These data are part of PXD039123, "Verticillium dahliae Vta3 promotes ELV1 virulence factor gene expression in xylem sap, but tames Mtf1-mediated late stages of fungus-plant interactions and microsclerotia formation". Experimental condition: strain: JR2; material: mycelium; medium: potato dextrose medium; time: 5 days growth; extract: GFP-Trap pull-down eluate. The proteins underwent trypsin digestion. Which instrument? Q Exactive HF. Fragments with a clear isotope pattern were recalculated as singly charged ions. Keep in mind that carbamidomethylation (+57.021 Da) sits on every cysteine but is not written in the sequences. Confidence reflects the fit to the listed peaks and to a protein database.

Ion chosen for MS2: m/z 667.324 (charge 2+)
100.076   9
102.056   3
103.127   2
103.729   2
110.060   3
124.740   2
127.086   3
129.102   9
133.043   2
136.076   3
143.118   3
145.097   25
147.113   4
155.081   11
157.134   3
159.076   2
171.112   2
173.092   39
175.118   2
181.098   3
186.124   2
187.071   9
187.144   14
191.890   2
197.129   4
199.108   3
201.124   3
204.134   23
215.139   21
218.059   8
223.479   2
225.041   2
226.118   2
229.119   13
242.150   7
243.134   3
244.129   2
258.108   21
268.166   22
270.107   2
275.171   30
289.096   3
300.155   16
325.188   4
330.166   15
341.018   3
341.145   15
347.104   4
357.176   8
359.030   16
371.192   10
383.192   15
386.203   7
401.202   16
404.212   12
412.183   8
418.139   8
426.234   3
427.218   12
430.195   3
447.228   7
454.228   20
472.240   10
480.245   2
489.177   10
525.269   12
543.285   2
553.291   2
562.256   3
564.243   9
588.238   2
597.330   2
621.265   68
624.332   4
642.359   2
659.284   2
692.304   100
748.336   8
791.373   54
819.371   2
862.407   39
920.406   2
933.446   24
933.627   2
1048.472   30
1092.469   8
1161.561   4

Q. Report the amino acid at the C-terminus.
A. K, lysine.

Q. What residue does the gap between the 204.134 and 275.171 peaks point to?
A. With a residue mass of 71.037, alanine (A) matches the gap of 71.037.

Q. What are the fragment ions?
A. 147.113: y1 | 204.134: y2 | 275.171: y3 | 404.212: y4 | 564.243: y5 | 621.265: y6 | 692.304: y7 | 791.373: y8 | 862.407: y9 | 933.446: y10 | 1048.472: y11 | 1161.561: y12 | 173.092: b2 | 401.202: b4 | 472.240: b5 | 129.102: y1-18 | 186.124: y2-18 | 386.203: y4-18 | 155.081: b2-18 | 268.166: b3-18 | 383.192: b4-18 | 454.228: b5-18 | 525.269: b6-18 | 624.332: b7-18 | 145.097: a2 | 143.118: internal AV-28 | 159.076: internal DA-28 | 171.112: internal AV | 187.071: internal DA | 187.144: internal TL-28 | 197.129: internal TL-18 | 201.124: internal LD-28 | 215.139: internal TL | 218.059: internal GC | 229.119: internal LD | 242.150: internal AAV | 258.108: internal DAA | 289.096: internal AGC | 300.155: internal LDA | 330.166: internal TLD | 347.104: internal GCE | 357.176: internal DAAV | 371.192: internal LDAA | 418.139: internal AGCE | 102.056: imm E | 133.043: imm C(cam)

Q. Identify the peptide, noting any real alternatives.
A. ATLDAAVAGCEAGK
Chance of being right: 99%

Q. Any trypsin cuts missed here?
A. It has none.